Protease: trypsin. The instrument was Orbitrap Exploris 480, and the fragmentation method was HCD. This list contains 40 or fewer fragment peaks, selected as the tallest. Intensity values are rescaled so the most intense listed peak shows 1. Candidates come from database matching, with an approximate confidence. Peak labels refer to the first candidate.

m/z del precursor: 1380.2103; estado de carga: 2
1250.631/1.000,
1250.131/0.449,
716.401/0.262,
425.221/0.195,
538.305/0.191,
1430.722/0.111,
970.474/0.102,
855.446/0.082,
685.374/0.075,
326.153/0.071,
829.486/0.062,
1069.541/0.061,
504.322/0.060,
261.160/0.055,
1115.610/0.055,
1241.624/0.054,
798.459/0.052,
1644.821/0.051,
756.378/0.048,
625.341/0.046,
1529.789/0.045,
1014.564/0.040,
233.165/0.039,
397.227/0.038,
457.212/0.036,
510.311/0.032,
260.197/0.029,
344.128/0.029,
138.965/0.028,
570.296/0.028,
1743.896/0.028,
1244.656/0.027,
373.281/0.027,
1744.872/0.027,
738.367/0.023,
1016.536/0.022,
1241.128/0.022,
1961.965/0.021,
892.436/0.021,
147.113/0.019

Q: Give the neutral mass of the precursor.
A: (m/z − 1.00728) × 2 = 2758.406 Da.

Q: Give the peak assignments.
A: y(1) +K (147.113), y(2) +L (260.197), y(3) +L (373.281), y(4) +M (504.322), y(6) +PD (716.401), y(7) +L (829.486), y(9) +GQ (1014.564), y(11) +ET (1244.656), y(13) +GE (1430.722), y(14) +V (1529.789), y(16) +VD (1743.896), y(18) +SM (1961.965), y(23)^2 (1250.131), b(2) +LF (261.160), b(6) (685.374), b(7) +I (798.459), b(9) +SM (1016.536), y(23)-18^2 (1241.128), y(23)-17^2 (1241.624), a(2) (233.165), internal PPM (326.153), internal PDM (344.128), internal PPMV (425.221), internal LPDM (457.212), internal PPMVI (538.305), internal PDMLL (570.296), internal PPMVIS (625.341), y(23)^2 iso1 (1250.631)

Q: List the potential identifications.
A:
1. LFPPMVISMVDVGEETGQLPDMLLK - firm

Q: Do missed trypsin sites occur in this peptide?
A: None.